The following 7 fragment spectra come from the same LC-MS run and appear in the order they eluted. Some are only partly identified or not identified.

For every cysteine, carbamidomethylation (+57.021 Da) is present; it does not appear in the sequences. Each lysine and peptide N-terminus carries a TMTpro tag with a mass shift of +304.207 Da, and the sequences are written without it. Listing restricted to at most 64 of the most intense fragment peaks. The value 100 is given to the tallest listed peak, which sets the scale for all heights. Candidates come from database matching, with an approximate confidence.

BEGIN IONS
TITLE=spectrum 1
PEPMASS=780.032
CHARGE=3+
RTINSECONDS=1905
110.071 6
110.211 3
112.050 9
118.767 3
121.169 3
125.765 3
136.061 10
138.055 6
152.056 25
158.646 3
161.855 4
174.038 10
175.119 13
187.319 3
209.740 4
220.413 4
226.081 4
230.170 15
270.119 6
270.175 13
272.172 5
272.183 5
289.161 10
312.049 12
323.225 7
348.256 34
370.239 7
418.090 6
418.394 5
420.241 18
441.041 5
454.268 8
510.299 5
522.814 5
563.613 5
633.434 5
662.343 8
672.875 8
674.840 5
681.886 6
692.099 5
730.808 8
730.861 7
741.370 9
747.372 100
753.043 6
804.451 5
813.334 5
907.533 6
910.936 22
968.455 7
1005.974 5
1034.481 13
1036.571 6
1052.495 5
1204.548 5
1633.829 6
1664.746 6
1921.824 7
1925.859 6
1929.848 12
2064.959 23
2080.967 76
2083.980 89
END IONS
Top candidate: DGGQTES[Phospho]NEEGKENR
Match confidence: 0.90
Other possibilities: DGGQT[Phospho]ESNEEGKENR 0.05
Fragment matches for the first candidate:
175.119,y1
289.161,y2
420.241,b1
454.268,y5++
662.343,b4
674.840,y9-H3PO4++
747.372,precursor-H3PO4+++
907.533,y5
910.936,y14-H3PO4++
1036.571,y6
1204.548,b9-H3PO4

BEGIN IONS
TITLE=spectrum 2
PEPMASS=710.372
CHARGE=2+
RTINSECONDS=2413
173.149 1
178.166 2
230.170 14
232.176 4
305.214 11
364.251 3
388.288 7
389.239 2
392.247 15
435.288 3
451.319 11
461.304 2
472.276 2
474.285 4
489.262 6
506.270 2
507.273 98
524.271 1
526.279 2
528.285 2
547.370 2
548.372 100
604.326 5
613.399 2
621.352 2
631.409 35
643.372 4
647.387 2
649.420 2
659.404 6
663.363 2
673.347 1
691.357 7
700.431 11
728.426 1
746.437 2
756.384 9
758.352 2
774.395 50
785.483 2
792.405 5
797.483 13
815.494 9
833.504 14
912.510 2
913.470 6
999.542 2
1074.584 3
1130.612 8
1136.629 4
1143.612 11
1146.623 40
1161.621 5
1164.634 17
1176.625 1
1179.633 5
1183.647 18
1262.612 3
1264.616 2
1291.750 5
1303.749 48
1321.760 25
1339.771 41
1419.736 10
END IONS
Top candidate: SDPST[Phospho]PK
Match confidence: 0.98
Fragment matches:
305.214,cleaved tag
364.251,a1
392.247,b1
451.319,y1
489.262,b2-H2O
507.273,b2
548.372,y2
604.326,b3
631.409,y3-H3PO4
663.363,a4
673.347,b4-H2O
691.357,b4
774.395,b5-H3PO4
815.494,y5-H3PO4
913.470,y5
1419.736,precursor

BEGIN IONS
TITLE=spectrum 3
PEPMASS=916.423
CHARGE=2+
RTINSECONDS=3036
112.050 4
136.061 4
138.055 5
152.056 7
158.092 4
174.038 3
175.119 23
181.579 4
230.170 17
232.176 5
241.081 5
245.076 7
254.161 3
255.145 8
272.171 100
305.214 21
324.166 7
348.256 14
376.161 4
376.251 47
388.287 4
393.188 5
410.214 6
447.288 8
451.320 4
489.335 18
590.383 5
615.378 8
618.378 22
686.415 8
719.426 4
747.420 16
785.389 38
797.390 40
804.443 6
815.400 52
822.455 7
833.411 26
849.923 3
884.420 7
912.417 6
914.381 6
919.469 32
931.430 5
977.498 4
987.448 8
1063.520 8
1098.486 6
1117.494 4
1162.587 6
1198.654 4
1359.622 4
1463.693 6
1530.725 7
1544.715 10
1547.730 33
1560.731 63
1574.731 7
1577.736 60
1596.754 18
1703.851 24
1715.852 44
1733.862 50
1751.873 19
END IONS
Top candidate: ALEEGDGSVSGSS[Phospho]PR
Match confidence: 0.85
Other possibilities: ALEEGDGSVS[Phospho]GSSPR 0.10; ALEEGDGSVSGS[Phospho]SPR 0.05
Fragment matches for the first candidate:
158.092,y1-NH3
175.119,y1
254.161,y2-H2O
255.145,y2-NH3
272.171,y2
305.214,cleaved tag
348.256,a1
376.161,y7-H2O++
376.251,b1
489.335,b2
590.383,a3
618.378,b3
719.426,a4
747.420,b4
804.443,b5
815.400,y9-H3PO4
919.469,b6
987.448,y11-H3PO4
1063.520,b8
1162.587,b9

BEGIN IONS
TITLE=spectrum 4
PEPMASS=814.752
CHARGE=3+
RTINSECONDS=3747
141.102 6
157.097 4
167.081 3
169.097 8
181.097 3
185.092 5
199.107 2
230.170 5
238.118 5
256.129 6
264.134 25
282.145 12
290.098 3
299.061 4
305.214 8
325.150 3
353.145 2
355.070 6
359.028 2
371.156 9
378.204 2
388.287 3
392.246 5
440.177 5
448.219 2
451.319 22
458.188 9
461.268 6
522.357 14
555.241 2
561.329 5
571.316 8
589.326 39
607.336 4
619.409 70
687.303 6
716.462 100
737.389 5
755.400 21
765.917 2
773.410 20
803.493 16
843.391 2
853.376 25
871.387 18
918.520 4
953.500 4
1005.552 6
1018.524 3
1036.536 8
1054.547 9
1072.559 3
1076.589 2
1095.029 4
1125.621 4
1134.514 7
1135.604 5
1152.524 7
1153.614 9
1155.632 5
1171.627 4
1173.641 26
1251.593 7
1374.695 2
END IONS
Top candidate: SS[Phospho]QPSPTTVPASDSPPAK
Match confidence: 0.95
Fragment matches:
141.102,int(PA-CO)
157.097,int(PS-CO)
167.081,int(PS-H2O)
169.097,int(PA)
181.097,int(PT-H2O)
185.092,int(PS)
199.107,int(PT)
238.118,int(PAS-H2O)
256.129,int(PAS)
264.134,int(PSP-H2O)
282.145,int(PSP)
290.098,int(SDS)
305.214,cleaved tag
371.156,int(PASD)
392.246,b1
451.319,y1
458.188,int(PASDS)
461.268,b2-H3PO4
522.357,y2
555.241,int(PASDSP)
589.326,b3-H3PO4
619.409,y3
687.303,b3
716.462,y4
773.410,b5-H3PO4
803.493,y5
843.391,a5
853.376,b5-H2O
871.387,b5
918.520,y6
1005.552,y7
1072.559,b8-H3PO4
1076.589,y8
1152.524,b8-H2O
1155.632,y9-H2O
1171.627,b9-H3PO4
1173.641,y9
1251.593,b9-H2O

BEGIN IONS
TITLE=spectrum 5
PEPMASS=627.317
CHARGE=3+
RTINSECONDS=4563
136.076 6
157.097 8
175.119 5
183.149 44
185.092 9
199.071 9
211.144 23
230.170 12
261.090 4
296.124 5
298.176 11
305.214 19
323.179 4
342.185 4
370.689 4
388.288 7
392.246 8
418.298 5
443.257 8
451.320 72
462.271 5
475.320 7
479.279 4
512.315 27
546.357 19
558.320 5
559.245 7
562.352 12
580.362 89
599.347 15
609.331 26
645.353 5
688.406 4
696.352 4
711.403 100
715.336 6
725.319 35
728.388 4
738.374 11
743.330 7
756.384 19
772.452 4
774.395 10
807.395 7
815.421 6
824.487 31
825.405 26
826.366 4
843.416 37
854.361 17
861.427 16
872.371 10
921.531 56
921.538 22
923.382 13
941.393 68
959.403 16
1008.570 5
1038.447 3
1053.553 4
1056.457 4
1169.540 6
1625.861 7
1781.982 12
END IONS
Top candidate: SS[Phospho]PSESPLMEK
Match confidence: 0.99
Fragment matches:
157.097,int(PS-CO)
183.149,int(PL-CO)
185.092,int(PS)
211.144,int(PL)
261.090,int(ME)
298.176,int(SPL)
305.214,cleaved tag
342.185,int(PLM)
392.246,b1
451.320,y1
558.320,b3-H3PO4
559.245,b2
562.352,y2-H2O
580.362,y2
645.353,b4-H3PO4
711.403,y3
715.336,a4
725.319,b4-H2O
743.330,b4
774.395,b5-H3PO4
824.487,y4
854.361,b5-H2O
861.427,b6-H3PO4
872.371,b5
921.538,y5
941.393,b6-H2O
959.403,b6
1008.570,y6
1038.447,b7-H2O
1056.457,b7
1169.540,b8

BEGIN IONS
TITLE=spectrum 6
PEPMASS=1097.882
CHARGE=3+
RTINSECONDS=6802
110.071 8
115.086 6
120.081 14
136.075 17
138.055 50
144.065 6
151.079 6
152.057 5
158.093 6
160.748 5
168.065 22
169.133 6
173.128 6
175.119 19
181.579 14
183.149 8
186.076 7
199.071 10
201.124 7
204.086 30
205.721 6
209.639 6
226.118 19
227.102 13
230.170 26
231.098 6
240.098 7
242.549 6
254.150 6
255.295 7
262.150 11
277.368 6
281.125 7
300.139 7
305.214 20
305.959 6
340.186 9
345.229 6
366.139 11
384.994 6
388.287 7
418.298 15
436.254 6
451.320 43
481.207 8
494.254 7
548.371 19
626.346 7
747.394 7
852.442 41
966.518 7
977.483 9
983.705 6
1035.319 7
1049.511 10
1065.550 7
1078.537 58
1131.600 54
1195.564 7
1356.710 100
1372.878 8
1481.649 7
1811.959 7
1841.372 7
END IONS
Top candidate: unknown

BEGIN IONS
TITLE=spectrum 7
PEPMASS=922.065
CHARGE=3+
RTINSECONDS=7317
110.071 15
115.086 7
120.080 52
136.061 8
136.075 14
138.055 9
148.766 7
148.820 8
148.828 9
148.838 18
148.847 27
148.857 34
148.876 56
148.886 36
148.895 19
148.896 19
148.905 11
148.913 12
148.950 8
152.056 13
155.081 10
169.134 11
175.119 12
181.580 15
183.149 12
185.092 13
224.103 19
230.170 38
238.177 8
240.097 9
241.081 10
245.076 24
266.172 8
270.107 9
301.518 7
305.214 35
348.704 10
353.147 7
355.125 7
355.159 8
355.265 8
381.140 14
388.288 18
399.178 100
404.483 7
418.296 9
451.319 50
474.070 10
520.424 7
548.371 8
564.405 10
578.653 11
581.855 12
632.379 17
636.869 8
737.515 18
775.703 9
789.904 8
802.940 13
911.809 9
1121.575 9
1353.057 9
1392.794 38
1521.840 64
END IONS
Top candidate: no peptide assigned

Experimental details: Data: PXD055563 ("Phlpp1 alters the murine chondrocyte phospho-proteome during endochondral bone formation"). The sample comes from Mus musculus. The sample: material: chondrocytes; extract: phosphopeptide enriched (Fe-NTA); fraction: 04. Digestion of the proteins employed trypsin. Run on Orbitrap Fusion Lumos.